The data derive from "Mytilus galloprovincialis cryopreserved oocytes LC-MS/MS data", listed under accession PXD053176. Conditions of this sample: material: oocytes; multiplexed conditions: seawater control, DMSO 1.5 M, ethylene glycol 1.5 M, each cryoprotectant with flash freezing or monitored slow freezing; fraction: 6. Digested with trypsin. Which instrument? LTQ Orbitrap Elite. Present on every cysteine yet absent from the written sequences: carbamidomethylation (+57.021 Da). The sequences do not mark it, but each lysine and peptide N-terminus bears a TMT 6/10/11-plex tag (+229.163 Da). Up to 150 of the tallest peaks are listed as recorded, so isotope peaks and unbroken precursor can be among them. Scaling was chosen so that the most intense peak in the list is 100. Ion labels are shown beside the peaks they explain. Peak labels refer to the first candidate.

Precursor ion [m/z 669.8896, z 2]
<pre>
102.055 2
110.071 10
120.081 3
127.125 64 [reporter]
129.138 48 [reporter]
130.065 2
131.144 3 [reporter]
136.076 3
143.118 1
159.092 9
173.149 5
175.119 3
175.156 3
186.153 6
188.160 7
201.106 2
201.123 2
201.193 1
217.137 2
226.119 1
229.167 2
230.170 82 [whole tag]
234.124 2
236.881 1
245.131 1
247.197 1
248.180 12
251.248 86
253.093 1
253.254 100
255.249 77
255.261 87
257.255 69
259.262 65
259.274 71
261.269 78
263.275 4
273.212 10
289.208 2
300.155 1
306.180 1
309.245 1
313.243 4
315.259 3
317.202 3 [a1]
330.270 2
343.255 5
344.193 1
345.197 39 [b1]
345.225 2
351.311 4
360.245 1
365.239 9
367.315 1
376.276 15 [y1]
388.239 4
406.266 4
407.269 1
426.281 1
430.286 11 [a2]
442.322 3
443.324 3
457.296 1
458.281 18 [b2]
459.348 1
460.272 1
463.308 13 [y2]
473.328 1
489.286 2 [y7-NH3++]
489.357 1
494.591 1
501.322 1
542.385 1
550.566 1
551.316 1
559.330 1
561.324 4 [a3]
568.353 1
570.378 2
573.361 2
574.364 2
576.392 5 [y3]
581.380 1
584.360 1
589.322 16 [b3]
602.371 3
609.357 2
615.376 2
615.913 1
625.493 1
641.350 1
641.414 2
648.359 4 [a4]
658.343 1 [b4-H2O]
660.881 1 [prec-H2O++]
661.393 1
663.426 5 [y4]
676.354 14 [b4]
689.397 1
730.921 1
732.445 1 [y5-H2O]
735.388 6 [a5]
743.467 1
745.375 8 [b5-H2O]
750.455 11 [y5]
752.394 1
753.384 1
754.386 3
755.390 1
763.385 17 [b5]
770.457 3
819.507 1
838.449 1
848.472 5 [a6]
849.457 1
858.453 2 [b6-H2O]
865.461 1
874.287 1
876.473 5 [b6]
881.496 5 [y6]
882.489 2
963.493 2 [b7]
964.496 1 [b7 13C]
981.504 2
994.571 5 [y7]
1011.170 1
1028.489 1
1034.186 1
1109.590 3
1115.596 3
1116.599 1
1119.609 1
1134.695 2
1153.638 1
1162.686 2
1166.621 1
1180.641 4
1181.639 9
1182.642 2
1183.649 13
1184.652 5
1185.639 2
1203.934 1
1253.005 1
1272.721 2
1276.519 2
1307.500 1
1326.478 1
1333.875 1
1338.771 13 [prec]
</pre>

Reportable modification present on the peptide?
No, nothing to report.

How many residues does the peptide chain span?
The peptide is 8 residues long.

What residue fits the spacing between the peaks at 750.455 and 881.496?
Between the peaks lies a gap of 131.041, matching methionine (M), for which the residue mass is 131.040.

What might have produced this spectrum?
1. DLMSSISK (secure)